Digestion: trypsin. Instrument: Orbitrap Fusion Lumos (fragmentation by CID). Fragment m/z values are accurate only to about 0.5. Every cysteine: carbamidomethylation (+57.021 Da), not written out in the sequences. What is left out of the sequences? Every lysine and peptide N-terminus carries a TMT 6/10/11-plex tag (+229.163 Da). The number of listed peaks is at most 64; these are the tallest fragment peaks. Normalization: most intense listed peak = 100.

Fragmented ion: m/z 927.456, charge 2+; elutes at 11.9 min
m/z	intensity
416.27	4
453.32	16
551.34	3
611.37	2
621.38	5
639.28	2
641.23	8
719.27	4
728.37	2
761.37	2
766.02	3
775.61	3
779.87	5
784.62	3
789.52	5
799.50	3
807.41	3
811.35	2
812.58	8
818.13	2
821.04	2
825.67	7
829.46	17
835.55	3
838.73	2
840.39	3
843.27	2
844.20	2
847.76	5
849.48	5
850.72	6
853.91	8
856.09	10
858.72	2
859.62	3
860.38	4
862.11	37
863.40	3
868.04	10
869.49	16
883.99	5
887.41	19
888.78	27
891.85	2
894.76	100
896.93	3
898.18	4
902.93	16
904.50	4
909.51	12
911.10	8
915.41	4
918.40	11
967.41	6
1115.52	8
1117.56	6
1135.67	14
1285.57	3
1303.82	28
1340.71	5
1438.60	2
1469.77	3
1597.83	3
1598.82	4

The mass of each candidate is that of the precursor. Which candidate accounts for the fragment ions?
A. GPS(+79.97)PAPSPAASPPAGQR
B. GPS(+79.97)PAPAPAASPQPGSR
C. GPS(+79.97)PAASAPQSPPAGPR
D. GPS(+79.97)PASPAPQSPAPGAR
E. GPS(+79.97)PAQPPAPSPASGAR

(B)

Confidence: secure, 99%
Peak identities: y4 at 416.27; y6 at 641.23; y7 at 728.37; y12 at 1135.67; y14 at 1303.82; b3 at 551.34; b5 at 719.27; b7 at 887.41; b13 at 1438.60; y12-H2O at 1117.56; y14-H2O at 1285.57; y16-H3PO4 at 1469.77; b3-H3PO4 at 453.32; b5-H3PO4 at 621.38; b7-H3PO4 at 789.52; b7-H2O at 869.49; b11-H3PO4 at 1115.52; b13-H3PO4 at 1340.71; prec-H2O++ at 918.40